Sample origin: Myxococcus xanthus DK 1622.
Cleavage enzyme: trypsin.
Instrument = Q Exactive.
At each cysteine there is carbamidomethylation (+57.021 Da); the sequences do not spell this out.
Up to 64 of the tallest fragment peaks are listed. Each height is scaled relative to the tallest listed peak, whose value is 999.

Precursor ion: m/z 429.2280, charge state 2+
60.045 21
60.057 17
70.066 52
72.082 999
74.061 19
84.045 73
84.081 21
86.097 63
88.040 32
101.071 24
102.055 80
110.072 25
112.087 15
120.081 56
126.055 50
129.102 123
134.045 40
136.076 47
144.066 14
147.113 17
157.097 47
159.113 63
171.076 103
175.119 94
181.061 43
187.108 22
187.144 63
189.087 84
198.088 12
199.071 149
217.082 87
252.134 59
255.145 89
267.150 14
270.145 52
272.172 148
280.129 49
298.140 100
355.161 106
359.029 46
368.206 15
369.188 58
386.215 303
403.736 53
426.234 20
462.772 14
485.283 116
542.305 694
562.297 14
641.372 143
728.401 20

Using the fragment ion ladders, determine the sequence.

Precursor record: m/z 429.2280 | charge 2+ | neutral mass 856.441 Da.

y series (read from the C-terminus; start 19.018, water plus a proton):
y1 175.119: +156.101 = R
y2 272.172: +97.053 = P
y3 386.215: +114.043 = N
y4 485.283: +99.068 = V
y5 542.305: +57.022 = G
y6 641.372: +99.067 = V
y7 728.401: +87.029 = S
What remains between the final y ion and the whole peptide (MH+)? 129.05 = E

The peptide matched here is ESVGVNPR; its mass is calculated as 856.440 Da.

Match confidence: very strong, 99%
Annotation: 60.045 [immonium S], 70.066 [immonium P], 72.082 [immonium V], 84.045 [immonium E-18], 102.055 [a_1], 112.087 [immonium R-17], 129.102 [int. VG-28], 157.097 [int. VG], 159.113 [int. SV-28], 175.119 [y_1], 187.108 [int. SV], 189.087 [a_2], 199.071 [b_2-18], 217.082 [b_2], 255.145 [y_2-17], 272.172 [y_2], 298.140 [b_3-18], 355.161 [b_4-18], 368.206 [y_3-18], 369.188 [y_3-17], 386.215 [y_3], 485.283 [y_4], 542.305 [y_5], 641.372 [y_6], 728.401 [y_7]